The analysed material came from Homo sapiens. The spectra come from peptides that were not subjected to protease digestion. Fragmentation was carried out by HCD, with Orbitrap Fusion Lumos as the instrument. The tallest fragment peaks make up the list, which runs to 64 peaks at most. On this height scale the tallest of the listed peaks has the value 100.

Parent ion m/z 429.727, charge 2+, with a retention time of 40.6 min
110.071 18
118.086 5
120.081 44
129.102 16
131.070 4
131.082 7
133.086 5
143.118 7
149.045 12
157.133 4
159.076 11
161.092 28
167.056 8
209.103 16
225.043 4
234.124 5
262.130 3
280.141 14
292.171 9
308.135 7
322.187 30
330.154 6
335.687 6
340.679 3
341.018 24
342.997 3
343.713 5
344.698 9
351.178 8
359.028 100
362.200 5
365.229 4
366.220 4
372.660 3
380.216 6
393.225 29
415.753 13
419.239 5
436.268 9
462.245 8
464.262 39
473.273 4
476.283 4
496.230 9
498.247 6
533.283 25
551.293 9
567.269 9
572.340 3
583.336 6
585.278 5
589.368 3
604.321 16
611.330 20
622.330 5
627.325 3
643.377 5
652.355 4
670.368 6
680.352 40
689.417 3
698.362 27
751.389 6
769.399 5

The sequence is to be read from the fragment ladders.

Taking the precursor at m/z 429.727 with its charge of 2+, we get a neutral mass of 857.439 Da.

Stepping through the b ions from the N-terminus, beginning from a proton (1.007):
b 322.187: +321.180 = unidentified residues
b 393.225: +71.038 = A
b 464.262: +71.037 = A
b 611.330: +147.068 = F
b 698.362: +87.032 = S
b 769.399: +71.037 = A
Gap between the last b ion and the whole peptide (MH+, less water): 71.04 = A

Partial sequence: [321.180]AAFSAA.

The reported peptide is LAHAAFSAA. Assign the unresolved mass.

LAH accounts for the 321.180 gap (calc. 321.180).
Calculated mass 857.440 Da; observed 857.439 Da.

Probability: 99%
Annotated peaks: y2 = 161.092 | b3 = 322.187 | b4 = 393.225 | b5 = 464.262 | b6 = 611.330 | b7 = 698.362 | b8 = 769.399 | b7-H2O = 680.352 | b7-H2O++ = 340.679 | b8-H2O = 751.389 | a2 = 157.133 | a4 = 365.229 | a5 = 436.268 | a6 = 583.336 | a7 = 670.368 | internal-AHA = 280.141 | internal-AHAA = 351.178 | Imm-H = 110.071 | Imm-F = 120.081